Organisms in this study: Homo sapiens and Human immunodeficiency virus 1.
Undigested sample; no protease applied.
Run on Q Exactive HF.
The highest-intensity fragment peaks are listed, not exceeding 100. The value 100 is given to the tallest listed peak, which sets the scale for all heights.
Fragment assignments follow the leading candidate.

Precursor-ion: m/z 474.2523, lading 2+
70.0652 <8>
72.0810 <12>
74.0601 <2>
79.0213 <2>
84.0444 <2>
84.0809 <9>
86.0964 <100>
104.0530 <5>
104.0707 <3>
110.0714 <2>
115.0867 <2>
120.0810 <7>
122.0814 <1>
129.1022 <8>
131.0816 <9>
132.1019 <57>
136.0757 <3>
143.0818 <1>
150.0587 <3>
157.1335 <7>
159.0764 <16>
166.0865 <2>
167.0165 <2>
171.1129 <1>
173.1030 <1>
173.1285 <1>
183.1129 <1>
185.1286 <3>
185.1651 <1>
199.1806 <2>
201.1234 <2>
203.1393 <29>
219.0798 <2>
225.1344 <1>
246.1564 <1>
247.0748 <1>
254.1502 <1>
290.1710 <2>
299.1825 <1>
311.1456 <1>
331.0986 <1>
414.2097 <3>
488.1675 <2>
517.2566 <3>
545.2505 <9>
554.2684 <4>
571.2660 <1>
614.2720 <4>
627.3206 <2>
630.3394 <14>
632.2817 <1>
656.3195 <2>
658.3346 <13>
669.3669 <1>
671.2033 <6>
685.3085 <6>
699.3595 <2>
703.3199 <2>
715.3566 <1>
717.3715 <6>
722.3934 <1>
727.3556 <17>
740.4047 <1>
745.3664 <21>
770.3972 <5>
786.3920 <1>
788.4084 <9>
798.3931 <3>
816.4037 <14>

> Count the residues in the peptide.
A total of 9 residues.

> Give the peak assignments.
132.10 [y(1) +L], 203.14 [y(2) +A], 290.17 [y(3) +S], 143.08 [b(2) +AA], 299.18 [b(3) +R], 414.21 [b(4) +D], 545.25 [b(5) +M], 658.33 [b(6) +L], 745.37 [b(7) +S], 816.40 [b(8) +A], 185.13 [y(2)-H2O], 727.36 [b(7)-H2O], 798.39 [b(8)-H2O], 115.09 [a(2)], 517.26 [a(5)], 630.34 [a(6)], 717.37 [a(7)], 788.41 [a(8)], 131.08 [SA-CO internal], 159.08 [SA internal], 173.13 [LS-CO internal], 183.11 [LS-H2O internal], 201.12 [LS internal], 219.08 [DM-CO internal], 247.07 [DM internal], 86.10 [L/I immonium], 104.05 [M immonium]

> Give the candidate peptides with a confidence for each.
AARDMLSAL
Assignment confidence: confident
Also possible: -